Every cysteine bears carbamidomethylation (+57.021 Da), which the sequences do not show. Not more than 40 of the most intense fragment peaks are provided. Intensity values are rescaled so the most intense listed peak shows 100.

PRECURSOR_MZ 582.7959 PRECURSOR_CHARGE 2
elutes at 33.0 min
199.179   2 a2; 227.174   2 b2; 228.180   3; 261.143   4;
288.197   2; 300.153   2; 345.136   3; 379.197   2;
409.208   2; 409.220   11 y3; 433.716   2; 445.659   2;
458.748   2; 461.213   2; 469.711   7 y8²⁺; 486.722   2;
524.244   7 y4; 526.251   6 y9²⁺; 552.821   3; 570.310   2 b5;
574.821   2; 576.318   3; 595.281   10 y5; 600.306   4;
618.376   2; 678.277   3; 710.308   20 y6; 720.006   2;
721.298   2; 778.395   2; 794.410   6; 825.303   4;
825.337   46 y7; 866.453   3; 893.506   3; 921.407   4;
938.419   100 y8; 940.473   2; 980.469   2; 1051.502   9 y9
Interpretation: IILDDADFSR (confident)
Modifications: none | Chemical formula: C51H81N13O18 | Monoisotopic mass: 1163.5823 Da | Share of listed intensity explained: 75% | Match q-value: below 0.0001 | Source protein: Aldehyde dehydrogenase (CCNA_00424, A0A0H3C6U9) | Observed mass: 1163.577 Da

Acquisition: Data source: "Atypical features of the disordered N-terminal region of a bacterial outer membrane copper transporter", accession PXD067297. The biological source of the sample is Caulobacter vibrioides NA1000. Recorded for this sample: strain: NA1000; medium: PYE. Proteins were digested with trypsin. What were the spectra measured on? timsTOF Pro.